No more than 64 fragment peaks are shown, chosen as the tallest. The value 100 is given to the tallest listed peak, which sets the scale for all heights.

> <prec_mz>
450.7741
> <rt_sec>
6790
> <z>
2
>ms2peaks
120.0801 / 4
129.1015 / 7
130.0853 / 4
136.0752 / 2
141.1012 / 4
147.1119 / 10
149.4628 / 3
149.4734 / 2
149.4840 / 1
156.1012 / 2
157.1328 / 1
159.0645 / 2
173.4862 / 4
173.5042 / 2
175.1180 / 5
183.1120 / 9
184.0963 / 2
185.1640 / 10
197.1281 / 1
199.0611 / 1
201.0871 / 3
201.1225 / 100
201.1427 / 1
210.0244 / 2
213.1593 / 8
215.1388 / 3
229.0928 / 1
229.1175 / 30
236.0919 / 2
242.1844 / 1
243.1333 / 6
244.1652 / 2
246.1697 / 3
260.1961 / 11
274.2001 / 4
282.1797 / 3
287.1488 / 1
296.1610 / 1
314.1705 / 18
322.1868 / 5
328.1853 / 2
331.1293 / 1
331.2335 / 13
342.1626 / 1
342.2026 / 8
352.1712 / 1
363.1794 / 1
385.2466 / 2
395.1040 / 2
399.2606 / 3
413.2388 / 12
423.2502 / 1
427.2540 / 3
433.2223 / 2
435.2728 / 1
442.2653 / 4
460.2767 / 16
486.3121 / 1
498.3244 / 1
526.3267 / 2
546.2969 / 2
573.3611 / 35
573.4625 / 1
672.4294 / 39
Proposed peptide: DLVIEALK (confident)
Molecular formula: C41H73N9O13; Calculated monoisotopic mass: 899.5328 Da; Mass error: +1.0 ppm; Measured neutral mass: 899.534 Da
Fragment ions: y1 = 147.11, y2 = 260.20, y3 = 331.23, y4 = 460.28, y5 = 573.36, y6 = 672.43, b2 = 229.12, b3 = 328.19, y1-H2O = 129.10, y1-NH3 = 130.09, y2-H2O = 242.18, a2 = 201.12, precursor-NH3++ = 442.27, int. LV-CO = 185.16, int. EA = 201.09, int. LV = 213.16, int. IE-CO = 215.14, int. IE = 243.13, int. IEA-H2O = 296.16, int. IEA = 314.17, int. VIE = 342.20, int. VIEA = 413.24, int. IEAL = 427.25

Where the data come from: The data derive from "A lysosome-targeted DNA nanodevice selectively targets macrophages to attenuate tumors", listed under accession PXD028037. Sample organism: Mus musculus. The study asks why tumor-associated macrophages cross-present antigens poorly, linking this to hyperactive lysosomal cysteine protease activity, and tests a lysosome-targeted DNA nanodevice (E64-DNA) that inhibits these proteases in mouse tumor models. Proteomics compared whole-cell lysates of M1 and M2 bone marrow-derived macrophages and sorted M1-like and M2-like tumor-associated macrophages. Proteins were digested with trypsin. Peptides were fragmented with HCD and the spectra were recorded on Orbitrap Fusion Lumos.